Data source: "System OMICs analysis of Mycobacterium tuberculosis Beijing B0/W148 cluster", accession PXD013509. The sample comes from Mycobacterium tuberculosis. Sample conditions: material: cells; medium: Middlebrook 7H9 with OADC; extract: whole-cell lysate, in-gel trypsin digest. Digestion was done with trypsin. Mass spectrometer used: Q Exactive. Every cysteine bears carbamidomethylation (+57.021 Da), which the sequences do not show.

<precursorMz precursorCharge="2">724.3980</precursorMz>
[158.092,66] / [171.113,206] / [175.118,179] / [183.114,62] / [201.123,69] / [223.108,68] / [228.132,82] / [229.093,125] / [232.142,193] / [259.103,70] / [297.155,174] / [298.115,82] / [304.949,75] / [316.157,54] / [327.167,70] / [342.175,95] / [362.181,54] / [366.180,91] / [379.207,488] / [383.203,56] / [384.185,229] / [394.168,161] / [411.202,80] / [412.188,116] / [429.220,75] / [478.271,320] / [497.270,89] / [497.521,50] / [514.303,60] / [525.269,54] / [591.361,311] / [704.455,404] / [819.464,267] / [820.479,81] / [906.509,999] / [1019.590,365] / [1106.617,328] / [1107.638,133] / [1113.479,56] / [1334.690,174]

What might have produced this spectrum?
LGGNSLSDLLVFGR
Probability correct: 99%

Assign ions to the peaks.
m/z 158.09: y1-NH3
m/z 171.11: b2
m/z 175.12: y1
m/z 201.12: int. SL
m/z 228.13: b3
m/z 229.09: int. GGN
m/z 232.14: y2
m/z 259.10: int. GNS
m/z 342.18: b4
m/z 362.18: y3-NH3
m/z 379.21: y3
m/z 411.20: b5-H2O
m/z 412.19: b5-NH3
m/z 478.27: y4
m/z 525.27: b6-NH3
m/z 591.36: y5
m/z 704.46: y6
m/z 819.46: y7
m/z 906.51: y8
m/z 1019.59: y9
m/z 1106.62: y10
m/z 1334.69: y13

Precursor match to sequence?
Error -1.1 ppm vs. calculated m/z 724.3988.